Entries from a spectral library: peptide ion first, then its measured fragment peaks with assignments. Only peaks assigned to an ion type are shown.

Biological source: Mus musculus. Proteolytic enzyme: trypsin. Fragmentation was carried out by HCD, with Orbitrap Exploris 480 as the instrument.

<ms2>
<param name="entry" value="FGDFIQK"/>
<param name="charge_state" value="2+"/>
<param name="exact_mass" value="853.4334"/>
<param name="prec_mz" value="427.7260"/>
<masses>707.3737 690.3513 650.3511 535.3272 433.2092 388.2552 320.1245 275.1721 263.1035 261.1607 258.1451 257.1624 242.1508 233.1661 205.0975 177.1025 147.1131 130.0865 129.1024 120.0809</masses>
<heights>0.29 0.02 0.08 0.06 0.03 0.03 0.09 0.07 0.02 0.01 0.06 0.04 0.04 0.02 0.05 0.06 0.07 0.04 0.06 1.00</heights>
<assignment>"y6" "y6-NH3" "y5" "y4" "int(GDFI)" "y3" "b3" "y2" "int(DF)" "int(FI)" "y2-NH3" "y2-H2O" "int(IQ)" "int(FI-CO)" "b2" "a2" "y1" "y1-NH3" "y1-H2O" "Imm-F"</assignment>
</ms2>
P(correct): 99%

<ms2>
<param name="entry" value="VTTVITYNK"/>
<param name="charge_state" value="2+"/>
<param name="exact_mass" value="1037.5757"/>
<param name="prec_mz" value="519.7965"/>
<masses>939.5184 838.4682 737.4242 638.3521 525.2659 424.2175 284.1609 261.1565 201.1234 183.1128 173.1287 136.0759 129.1022</masses>
<heights>0.33 0.76 0.33 0.72 0.47 0.19 0.35 0.21 0.78 0.22 1.00 0.42 0.34</heights>
<assignment>"y8" "y7" "y6" "y5" "y4" "y3" "b3-H2O" "y2" "b2" "b2-H2O" "a2" "Imm-Y" "y1-H2O"</assignment>
</ms2>
P(correct): 99%